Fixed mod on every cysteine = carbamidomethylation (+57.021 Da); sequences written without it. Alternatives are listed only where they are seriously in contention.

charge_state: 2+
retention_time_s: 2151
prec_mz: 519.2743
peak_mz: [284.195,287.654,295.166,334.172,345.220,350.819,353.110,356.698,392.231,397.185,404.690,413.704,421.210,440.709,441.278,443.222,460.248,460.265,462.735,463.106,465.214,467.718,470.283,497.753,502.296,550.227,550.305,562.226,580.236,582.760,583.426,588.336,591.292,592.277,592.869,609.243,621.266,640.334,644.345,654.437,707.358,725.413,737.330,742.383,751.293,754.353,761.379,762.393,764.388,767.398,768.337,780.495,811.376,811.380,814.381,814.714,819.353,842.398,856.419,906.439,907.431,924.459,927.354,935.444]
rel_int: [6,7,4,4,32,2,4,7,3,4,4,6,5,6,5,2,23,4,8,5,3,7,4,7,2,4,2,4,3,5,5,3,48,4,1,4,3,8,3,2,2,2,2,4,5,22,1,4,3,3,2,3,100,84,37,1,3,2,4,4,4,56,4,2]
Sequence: ILGYMDIGR, 99%
Calculated monoisotopic mass: 1036.5376 Da | Share of listed intensity explained: 51% | Backbone bonds with an ion: 6 of 8 | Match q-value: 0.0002 | Precursor neutral mass: 1036.534 Da
Marked peaks: {"284.195": "b3", "345.220": "y3", "397.185": "y7-H2O++", "443.222": "y4-NH3", "460.248": "y4", "462.735": "y8++", "465.214": "int(LGYM)", "591.292": "y5", "737.330": "y6-NH3", "754.353": "y6", "811.376": "y7", "906.439": "y8-H2O", "907.431": "y8-NH3", "924.459": "y8"}

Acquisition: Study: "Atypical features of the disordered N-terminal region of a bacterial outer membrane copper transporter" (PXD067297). Sample source (organism): Caulobacter vibrioides NA1000. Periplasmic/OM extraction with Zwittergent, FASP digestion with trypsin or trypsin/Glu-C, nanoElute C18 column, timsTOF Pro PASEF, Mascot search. Sample conditions: strain: NA1000; medium: PYE. Proteolytic enzyme: trypsin. Which instrument? timsTOF Pro.